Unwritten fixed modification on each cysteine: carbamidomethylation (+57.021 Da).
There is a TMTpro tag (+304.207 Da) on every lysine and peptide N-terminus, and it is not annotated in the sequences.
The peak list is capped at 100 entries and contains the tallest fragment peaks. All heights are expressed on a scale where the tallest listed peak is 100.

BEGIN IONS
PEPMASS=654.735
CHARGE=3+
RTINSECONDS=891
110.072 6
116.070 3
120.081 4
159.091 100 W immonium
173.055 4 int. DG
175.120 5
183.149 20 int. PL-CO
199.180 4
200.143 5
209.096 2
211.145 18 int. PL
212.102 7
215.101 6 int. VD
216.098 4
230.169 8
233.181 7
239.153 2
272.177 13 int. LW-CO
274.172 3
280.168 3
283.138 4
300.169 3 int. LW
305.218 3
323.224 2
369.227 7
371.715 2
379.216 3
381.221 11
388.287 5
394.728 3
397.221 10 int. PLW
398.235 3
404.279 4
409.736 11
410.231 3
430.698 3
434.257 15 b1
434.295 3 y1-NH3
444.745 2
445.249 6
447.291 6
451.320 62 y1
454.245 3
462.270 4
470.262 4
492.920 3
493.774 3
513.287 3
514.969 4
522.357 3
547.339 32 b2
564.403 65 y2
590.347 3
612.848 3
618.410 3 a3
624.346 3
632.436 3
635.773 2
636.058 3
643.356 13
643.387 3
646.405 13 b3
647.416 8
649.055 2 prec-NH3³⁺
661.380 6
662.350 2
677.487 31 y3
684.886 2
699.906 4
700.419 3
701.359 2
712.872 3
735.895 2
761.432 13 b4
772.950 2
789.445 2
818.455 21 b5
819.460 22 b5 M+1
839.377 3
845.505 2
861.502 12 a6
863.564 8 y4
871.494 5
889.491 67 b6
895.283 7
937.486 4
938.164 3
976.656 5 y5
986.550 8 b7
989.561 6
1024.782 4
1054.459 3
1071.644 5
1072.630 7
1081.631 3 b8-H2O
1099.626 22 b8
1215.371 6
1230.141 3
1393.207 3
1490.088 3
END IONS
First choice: ELVDGAPLWLLK
Assignment confidence: 99%
Mods: only the fixed ones
Chemical formula: C81[13C]14H154N16[15N]4O23
Monoisotopic mass: 1961.1847 Da
Explained intensity: 65%
Backbone bonds with an ion: 11 of 11
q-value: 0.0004
Protein match: F-box only protein 2 (FBXO2, Q9UK22)
Protein positions: 80-91
Species: Homo sapiens
Measured neutral mass: 1961.183 Da
Residues the ladder does not order: none

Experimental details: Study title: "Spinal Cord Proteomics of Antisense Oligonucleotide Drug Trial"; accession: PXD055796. The sample comes from Homo sapiens. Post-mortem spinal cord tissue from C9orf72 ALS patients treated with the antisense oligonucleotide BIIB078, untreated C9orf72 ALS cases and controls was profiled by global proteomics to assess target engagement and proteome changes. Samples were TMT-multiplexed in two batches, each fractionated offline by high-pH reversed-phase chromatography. Experimental condition: run type: fraction series; material: spinal cord tissue; extract: high-pH reversed-phase peptide fraction; fraction: 23. Digestion enzyme: trypsin. Spectra from Orbitrap Astral, fragmentation method HCD.